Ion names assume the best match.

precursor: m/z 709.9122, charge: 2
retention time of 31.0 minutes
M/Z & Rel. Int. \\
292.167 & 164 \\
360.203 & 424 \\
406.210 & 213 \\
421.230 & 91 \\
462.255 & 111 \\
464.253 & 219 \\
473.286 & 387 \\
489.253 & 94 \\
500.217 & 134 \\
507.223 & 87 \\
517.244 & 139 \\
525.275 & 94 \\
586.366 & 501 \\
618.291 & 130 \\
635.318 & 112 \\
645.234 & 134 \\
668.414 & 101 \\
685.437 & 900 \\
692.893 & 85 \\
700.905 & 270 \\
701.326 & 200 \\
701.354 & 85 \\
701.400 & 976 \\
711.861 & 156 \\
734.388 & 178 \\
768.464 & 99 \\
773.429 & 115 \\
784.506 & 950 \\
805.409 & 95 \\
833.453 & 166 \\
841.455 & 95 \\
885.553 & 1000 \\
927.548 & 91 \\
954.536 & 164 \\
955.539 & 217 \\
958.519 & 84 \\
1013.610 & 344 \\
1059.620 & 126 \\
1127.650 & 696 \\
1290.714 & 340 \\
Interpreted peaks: 292.167 [b2], 360.203 [y3], 406.210 [b3], 473.286 [y4], 507.223 [YNQT internal], 517.244 [b4-NH3], 586.366 [y5], 618.291 [b5-NH3], 635.318 [b5], 668.414 [y6-NH3], 685.437 [y6], 700.905 [precursor-H2O 2+], 701.400 [precursor-NH3 2+], 734.388 [b6], 784.506 [y7], 833.453 [b7], 885.553 [y8], 1013.610 [y9], 1059.620 [b9], 1127.650 [y10], 1290.714 [y11]
Shortlist:
* KYNQTVVLLGQR: 99%
Mods: none
Elemental formula: C63H107N19O18
Theoretical neutral mass: 1417.8041 Da
Mass error: +4.0 ppm
Bond coverage: 9 of 11
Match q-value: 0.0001
Neutral mass: 1417.810 Da

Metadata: Sample species: Adineta vaga. Experimental condition: material: whole animal soluble protein extract. Digestion protease: trypsin. MS used: timsTOF Pro.